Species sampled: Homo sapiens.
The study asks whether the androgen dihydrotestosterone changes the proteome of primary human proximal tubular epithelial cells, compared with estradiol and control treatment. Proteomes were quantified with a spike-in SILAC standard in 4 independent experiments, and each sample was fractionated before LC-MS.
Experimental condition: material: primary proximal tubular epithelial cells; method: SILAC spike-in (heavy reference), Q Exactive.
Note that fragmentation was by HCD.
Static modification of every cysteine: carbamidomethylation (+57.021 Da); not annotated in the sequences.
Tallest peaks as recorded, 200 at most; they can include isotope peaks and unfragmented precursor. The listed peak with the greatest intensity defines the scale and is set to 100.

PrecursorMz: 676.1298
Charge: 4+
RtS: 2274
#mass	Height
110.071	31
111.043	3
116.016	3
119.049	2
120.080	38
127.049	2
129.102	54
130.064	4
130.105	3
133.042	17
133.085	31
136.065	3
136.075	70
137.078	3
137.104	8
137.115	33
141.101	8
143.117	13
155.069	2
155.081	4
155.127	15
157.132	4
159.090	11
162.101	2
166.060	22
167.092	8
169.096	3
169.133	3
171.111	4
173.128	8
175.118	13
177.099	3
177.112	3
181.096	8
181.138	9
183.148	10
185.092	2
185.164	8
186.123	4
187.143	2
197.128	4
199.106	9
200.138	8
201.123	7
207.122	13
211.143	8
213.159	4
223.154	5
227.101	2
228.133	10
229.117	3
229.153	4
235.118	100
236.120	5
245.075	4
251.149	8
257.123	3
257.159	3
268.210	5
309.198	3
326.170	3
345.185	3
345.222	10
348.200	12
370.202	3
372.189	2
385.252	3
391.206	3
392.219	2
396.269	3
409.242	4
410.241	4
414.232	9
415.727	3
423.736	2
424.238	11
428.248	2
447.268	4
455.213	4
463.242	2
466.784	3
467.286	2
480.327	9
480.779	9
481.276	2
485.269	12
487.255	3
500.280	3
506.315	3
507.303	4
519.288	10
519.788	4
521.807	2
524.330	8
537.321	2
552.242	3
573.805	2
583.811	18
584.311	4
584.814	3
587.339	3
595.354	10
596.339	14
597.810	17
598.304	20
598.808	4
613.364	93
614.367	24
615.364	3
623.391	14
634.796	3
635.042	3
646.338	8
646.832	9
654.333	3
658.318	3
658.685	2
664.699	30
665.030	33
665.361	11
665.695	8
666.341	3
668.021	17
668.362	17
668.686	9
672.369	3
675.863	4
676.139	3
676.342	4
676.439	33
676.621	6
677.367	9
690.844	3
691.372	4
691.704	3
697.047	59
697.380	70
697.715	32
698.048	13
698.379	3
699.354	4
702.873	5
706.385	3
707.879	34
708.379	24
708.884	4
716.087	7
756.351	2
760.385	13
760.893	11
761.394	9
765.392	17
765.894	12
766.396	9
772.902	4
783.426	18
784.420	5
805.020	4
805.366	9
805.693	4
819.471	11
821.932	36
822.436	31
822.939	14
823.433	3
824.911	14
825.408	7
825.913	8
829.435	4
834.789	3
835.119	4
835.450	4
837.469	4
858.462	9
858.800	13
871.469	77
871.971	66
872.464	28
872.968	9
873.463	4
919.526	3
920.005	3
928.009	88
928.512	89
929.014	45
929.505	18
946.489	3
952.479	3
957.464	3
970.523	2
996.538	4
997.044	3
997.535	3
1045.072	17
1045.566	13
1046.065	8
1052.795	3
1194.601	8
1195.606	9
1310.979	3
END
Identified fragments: [(175.118, "y1 +R"), (345.222, "y3 +GI"), (707.879, "y12++"), (765.392, "y13++ +D"), (821.932, "y14++ +L"), (871.469, "y15++ +V"), (928.009, "y16++ +L"), (996.538, "y17++ +H"), (664.699, "y17+++"), (1045.072, "y18++ +P"), (697.047, "y18+++"), (834.789, "y22+++"), (858.462, "y23+++ +A"), (200.138, "b2 +KA"), (257.159, "b3 +G"), (385.252, "b4 +K"), (613.364, "b6 +LD"), (424.238, "b8++ +PH"), (480.779, "b9++ +L"), (120.080, "b3-H2O++"), (480.327, "b5-H2O"), (595.354, "b6-H2O"), (596.339, "b6-NH3"), (415.727, "b8-NH3++"), (521.807, "b10-NH3++"), (143.117, "GI-CO internal"), (171.111, "GI internal"), (185.164, "LV-CO internal"), (186.123, "GK internal"), (201.123, "LD-CO internal"), (207.122, "PH-CO internal"), (213.159, "LV internal"), (223.154, "HL-CO internal"), (229.117, "LD internal"), (235.118, "PH internal"), (251.149, "HL internal"), (326.170, "LDP internal"), (348.200, "PHL internal"), (414.232, "GKLD internal"), (447.268, "PHLV internal"), (110.071, "imm. H"), (133.042, "imm. C(cam)"), (236.120, "PH internal 13C"), (614.367, "b6 13C"), (665.030, "y17+++ 13C"), (665.361, "y17+++ 13C2"), (665.695, "y17+++ 13C3"), (697.380, "y18+++ 13C"), (697.715, "y18+++ 13C2"), (698.048, "y18+++ 13C3"), (708.379, "y12++ 13C"), (708.884, "y12++ 13C2"), (765.894, "y13++ 13C"), (766.396, "y13++ 13C2"), (822.436, "y14++ 13C"), (822.939, "y14++ 13C2"), (823.433, "y14++ 13C3"), (835.119, "y22+++ 13C"), (835.450, "y22+++ 13C2"), (858.800, "y23+++ 13C"), (871.971, "y15++ 13C"), (928.512, "y16++ 13C"), (929.014, "y16++ 13C2"), (997.044, "y17++ 13C"), (1045.566, "y18++ 13C"), (1046.065, "y18++ 13C2")]
ID: KAGKLDPHLVLDQLRCNGVLEGIR
Certainty: 0.99
PTMs: only the fixed ones | Monoisotopic mass: 2700.4857 Da | Error: +1.6 ppm | Intensity explained: 59% | Bonds covered: 13 of 23 | Order not shown by the fragments: L5-D6, Q13-E21, G22-I23